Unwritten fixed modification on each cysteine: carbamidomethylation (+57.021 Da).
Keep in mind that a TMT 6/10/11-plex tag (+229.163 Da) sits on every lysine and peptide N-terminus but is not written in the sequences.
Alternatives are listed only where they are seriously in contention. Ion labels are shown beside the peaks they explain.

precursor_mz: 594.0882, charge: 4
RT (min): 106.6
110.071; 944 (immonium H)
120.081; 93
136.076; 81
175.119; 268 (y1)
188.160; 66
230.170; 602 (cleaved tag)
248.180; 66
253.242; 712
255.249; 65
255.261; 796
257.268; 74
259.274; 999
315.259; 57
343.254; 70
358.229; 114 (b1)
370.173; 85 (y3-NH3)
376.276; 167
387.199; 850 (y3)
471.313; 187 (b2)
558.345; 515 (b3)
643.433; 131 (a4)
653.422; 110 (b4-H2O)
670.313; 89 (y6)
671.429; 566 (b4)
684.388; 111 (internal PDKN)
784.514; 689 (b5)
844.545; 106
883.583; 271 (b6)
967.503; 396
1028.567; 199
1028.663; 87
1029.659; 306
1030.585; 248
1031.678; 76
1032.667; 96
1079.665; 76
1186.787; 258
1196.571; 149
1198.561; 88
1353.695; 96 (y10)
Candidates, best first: {"QLSILVHPDKNPADPDR": 0.99}
Mods: only the fixed ones; Mass error: +0.8 ppm; Explained intensity: 51%; Backbone bonds with an ion: 10 of 16; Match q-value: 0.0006; Protein match: DnaJ homolog subfamily C member 8 (MGAL_10B017801, A0A8B6E415); Protein's organism: Mytilus galloprovincialis; Precursor neutral mass: 2372.324 Da; Residues the ladder does not order: P8-N11, P12-D14, P15-D16

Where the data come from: Sample: Mytilus galloprovincialis. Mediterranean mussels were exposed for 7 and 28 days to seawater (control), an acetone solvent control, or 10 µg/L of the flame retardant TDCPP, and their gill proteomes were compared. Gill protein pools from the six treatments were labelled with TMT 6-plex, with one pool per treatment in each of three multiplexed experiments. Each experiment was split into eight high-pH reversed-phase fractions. Recorded for this sample: run type: fraction series; material: gills; mixed conditions: control, solvent control (acetone) and TDCPP 10 µg/L at 7 and 28 days; extract: high pH reversed-phase peptide fraction; fraction: fraction 7. The digesting enzyme was trypsin. The spectra were recorded on LTQ Orbitrap Elite.